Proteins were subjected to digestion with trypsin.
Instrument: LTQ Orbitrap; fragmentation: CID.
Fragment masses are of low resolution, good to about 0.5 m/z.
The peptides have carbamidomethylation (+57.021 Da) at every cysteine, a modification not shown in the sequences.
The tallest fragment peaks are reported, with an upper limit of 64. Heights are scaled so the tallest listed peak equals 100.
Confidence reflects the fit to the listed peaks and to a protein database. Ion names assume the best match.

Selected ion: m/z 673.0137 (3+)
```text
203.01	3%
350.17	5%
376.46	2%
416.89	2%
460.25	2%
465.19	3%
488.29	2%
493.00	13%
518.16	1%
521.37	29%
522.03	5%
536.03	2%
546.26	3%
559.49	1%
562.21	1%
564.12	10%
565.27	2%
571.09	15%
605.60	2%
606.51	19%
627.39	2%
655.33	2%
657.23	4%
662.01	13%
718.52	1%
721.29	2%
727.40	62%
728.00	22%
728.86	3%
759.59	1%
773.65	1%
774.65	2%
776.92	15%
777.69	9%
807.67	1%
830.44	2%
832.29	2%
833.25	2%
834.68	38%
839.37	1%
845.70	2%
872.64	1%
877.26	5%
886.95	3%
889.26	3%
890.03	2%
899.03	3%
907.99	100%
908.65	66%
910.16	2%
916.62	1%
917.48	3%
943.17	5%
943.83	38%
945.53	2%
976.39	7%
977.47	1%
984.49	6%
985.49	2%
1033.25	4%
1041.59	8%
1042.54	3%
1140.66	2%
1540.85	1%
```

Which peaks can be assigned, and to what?
830.44 y7 | 984.49 y9 | 493.00 y9^2+ | 1041.59 y10 | 521.37 y10^2+ | 571.09 y11^2+ | 606.51 y12^2+ | 727.40 y14^2+ | 776.92 y15^2+ | 834.68 y16^2+ | 907.99 y17^2+ | 943.83 y18^2+ | 203.01 b2 | 350.17 b3 | 465.19 b4 | 564.12 b5 | 877.26 b8 | 976.39 b9 | 1033.25 b10 | 662.01 y13-H2O^2+ | 899.03 y17-H2O^2+ | 546.26 b5-H2O | 565.27 b5 isotope | 977.47 b9 isotope | 985.49 y9 isotope | 1042.54 y10 isotope

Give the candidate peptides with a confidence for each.
1. MAFDVIEAVGPGGHFLTQK: 0.99